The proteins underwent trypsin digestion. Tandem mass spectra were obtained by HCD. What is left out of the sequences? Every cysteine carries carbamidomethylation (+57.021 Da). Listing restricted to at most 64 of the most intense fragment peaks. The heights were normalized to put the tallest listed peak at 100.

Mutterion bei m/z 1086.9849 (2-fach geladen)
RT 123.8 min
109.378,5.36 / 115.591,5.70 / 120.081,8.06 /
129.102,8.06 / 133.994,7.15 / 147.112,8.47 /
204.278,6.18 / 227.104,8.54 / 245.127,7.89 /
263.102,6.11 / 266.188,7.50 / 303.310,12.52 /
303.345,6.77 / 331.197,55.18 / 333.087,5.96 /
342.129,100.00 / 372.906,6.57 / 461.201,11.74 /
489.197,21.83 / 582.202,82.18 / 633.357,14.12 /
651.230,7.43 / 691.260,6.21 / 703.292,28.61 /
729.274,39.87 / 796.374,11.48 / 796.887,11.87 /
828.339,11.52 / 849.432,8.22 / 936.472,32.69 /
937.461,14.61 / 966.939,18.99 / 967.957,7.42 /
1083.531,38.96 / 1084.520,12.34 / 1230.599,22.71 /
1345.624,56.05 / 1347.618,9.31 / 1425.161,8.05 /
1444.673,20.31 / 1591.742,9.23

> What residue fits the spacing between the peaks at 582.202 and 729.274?
A difference of 147.072 is observed; it matches phenylalanine (F), residue mass 147.068.

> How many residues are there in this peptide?
19 residues long.

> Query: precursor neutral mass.
Taking the proton mass 1.00728 off the m/z and then multiplying by 2 gives 2171.955 Da.

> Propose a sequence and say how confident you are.
  (-17.03)-QEPEDFVDFFSSESSKPSK - 0.99

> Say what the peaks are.
- 147.112: y1
- 331.197: y3
- 633.357: y6
- 849.432: y8
- 936.472: y9
- 1083.531: y10
- 1230.599: y11
- 1345.624: y12
- 1444.673: y13
- 1591.742: y14
- 796.374: y14^2+
- 966.939: y17^2+
- 582.202: b5
- 729.274: b6
- 828.339: b7
- 129.102: y1-H2O
- 227.104: int EP
- 263.102: int DF
- 342.129: int PED
- 489.197: int PEDF
- 703.292: int PEDFVD
- 120.081: imm(F)

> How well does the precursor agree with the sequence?
m/z (calc) = 1086.9840; error = +0.8 ppm.